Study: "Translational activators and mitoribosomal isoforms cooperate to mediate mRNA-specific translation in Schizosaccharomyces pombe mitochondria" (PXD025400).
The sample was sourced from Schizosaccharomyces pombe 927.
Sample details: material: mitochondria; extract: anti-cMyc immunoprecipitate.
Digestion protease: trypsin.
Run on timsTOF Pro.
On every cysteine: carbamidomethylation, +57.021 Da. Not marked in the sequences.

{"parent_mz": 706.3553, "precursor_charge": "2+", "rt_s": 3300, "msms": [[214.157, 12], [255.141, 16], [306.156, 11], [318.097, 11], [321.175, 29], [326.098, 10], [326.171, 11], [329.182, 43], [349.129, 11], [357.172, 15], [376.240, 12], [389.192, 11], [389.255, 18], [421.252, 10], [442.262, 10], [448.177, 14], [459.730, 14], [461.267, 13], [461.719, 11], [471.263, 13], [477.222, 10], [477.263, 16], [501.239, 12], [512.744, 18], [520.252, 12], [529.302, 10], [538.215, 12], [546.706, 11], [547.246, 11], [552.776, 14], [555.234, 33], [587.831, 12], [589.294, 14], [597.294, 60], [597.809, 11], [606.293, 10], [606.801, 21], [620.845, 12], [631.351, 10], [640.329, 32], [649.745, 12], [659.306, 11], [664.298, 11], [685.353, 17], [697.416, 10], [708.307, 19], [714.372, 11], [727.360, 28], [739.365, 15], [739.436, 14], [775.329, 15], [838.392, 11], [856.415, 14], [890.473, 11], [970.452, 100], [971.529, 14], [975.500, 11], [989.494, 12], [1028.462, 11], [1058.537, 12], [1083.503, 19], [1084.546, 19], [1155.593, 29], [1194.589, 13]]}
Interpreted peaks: 321.175: y(3) +SSK; 477.263: y(5) +GV; 640.329: y(6) +Y; 727.360: y(7) +S; 970.452: y(9) +DQ; 606.293: y(11)^2 +QL; 329.182: b(3) +SIQ; 442.262: b(4) +L; 685.353: b(6) +DQ; 838.392: y(8)-NH3; 477.222: y(9)-NH3^2; 597.294: y(11)-H2O^2
Ranking: {"SIQLDQSYGVSSK": "99%"}
Modified residues: none | Formula: C60H98N16O23 | Calculated monoisotopic mass: 1410.6991 Da | Explained intensity: 34% | Backbone bonds with an ion: 7 of 12 | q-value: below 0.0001 | Taxon: Schizosaccharomyces pombe